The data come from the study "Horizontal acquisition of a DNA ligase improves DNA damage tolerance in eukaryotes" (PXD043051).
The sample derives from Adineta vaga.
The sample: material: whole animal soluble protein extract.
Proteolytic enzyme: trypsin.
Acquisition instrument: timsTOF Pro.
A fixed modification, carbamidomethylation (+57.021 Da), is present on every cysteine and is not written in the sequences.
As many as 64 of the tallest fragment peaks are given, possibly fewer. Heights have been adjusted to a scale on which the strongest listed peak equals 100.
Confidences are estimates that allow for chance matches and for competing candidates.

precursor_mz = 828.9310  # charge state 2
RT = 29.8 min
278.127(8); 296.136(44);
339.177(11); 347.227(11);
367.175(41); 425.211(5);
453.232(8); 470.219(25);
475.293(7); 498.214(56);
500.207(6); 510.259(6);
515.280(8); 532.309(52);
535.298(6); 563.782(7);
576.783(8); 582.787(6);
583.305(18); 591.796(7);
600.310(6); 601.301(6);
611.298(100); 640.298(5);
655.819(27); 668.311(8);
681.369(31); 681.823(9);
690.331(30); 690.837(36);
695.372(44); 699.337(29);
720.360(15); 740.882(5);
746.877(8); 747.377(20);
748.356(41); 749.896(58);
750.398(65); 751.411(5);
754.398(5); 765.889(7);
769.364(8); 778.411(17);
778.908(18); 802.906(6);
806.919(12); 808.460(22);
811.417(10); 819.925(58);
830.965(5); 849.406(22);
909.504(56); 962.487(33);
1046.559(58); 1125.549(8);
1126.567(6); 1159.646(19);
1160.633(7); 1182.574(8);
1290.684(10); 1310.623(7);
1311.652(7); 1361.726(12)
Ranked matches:
* TGHAMLHTLYGQSLK, probability 99%
Modifications: none
Molecular formula: C73H117N21O21S
Theoretical neutral mass: 1655.8454 Da
Precursor mass error: +1.3 ppm
Cleavages seen: 13 of 14
Fragment assignments:
b3-18	278.127
b3	296.136
a4	339.177
y3	347.227
b4	367.175
b8^2	425.211
internal HAML	453.232
a5	470.219
y4	475.293
b5	498.214
y5-17	515.280
y5	532.309
b11-18^2	582.787
a6	583.305
b11^2	591.796
b6	611.298
b12^2	655.819
y12^2	681.369
b13-18^2	690.331
b13-18^2 M+1	690.837
y6	695.372
b13^2	699.337
a7	720.360
y13-18^2	740.882
b14-18^2	746.877
b7	748.356
y13^2	749.896
y13^2 M+1	750.398
y14^2	778.411
y14^2 M+1	778.908
y7	808.460
p-18^2	819.925
b8	849.406
y8	909.504
b9	962.487
y9	1046.559
b10	1125.549
y10	1159.646
b11	1182.574
y11	1290.684
b12	1310.623
y12	1361.726